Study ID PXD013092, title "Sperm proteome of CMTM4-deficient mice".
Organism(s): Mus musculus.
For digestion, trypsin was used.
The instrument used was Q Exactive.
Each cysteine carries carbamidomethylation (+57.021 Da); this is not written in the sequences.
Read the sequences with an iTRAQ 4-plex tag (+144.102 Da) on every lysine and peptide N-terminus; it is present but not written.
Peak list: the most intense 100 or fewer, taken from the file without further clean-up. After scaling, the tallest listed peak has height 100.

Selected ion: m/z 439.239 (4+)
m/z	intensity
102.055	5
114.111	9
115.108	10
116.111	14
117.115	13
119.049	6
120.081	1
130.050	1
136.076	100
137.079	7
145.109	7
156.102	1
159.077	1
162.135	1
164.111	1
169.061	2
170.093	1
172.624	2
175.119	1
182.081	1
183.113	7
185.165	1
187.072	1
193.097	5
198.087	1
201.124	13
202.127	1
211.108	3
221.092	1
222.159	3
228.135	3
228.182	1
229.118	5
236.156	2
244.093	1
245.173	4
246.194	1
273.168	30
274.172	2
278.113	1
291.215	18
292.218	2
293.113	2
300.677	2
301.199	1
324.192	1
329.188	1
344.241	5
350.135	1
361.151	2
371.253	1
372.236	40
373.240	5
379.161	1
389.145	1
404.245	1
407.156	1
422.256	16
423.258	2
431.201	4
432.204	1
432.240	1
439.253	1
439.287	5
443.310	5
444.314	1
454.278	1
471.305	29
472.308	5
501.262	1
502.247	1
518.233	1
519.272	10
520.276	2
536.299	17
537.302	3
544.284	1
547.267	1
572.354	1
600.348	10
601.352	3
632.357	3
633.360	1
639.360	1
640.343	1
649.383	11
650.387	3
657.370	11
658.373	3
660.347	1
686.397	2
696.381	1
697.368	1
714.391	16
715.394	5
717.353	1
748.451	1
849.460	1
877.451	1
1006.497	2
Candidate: QVVEGGYEVLNMK
Estimated confidence: 99%
Modified residues: only the fixed ones
Backbone bonds with an ion: 12 of 12
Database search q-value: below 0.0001
Organism: Mus musculus
Precursor neutral mass: 1752.927 Da
Annotation:
* 102.06 = immonium E
* 114.11 = reporter ion
* 115.11 = reporter ion
* 116.11 = reporter ion
* 117.12 = reporter ion
* 136.08 = immonium Y
* 137.08 = immonium Y isotope
* 145.11 = tag ion
* 159.08 = EG-CO internal
* 169.06 = EG-H2O internal
* 187.07 = EG internal
* 193.10 = GY-CO internal
* 201.12 = VE-CO internal
* 202.13 = VE-CO internal isotope
* 211.11 = VE-H2O internal
* 221.09 = GY internal
* 228.14 = LN internal
* 229.12 = VE internal
* 244.09 = EGG internal
* 245.17 = a1
* 273.17 = b1
* 274.17 = b1 isotope
* 278.11 = GGY internal
* 291.22 = y1
* 292.22 = y1 isotope
* 293.11 = YE internal
* 344.24 = a2
* 350.14 = GYE internal
* 372.24 = b2
* 373.24 = b2 isotope
* 404.25 = y2-H2O
* 407.16 = EGGY internal
* 422.26 = y2
* 423.26 = y2 isotope
* 443.31 = a3
* 444.31 = a3 isotope
* 454.28 = b3-NH3
* 471.31 = b3
* 472.31 = b3 isotope
* 519.27 = y3-NH3
* 520.28 = y3-NH3 isotope
* 536.30 = y3
* 537.30 = y3 isotope
* 572.35 = a4
* 600.35 = b4
* 601.35 = b4 isotope
* 632.36 = y4-NH3
* 633.36 = y4-NH3 isotope
* 639.36 = b5-H2O
* 640.34 = b5-NH3
* 649.38 = y4
* 650.39 = y4 isotope
* 657.37 = b5
* 658.37 = b5 isotope
* 686.40 = a6
* 696.38 = b6-H2O
* 697.37 = b6-NH3
* 714.39 = b6
* 715.39 = b6 isotope
* 748.45 = y5
* 849.46 = a7
* 877.45 = b7
* 1006.50 = b8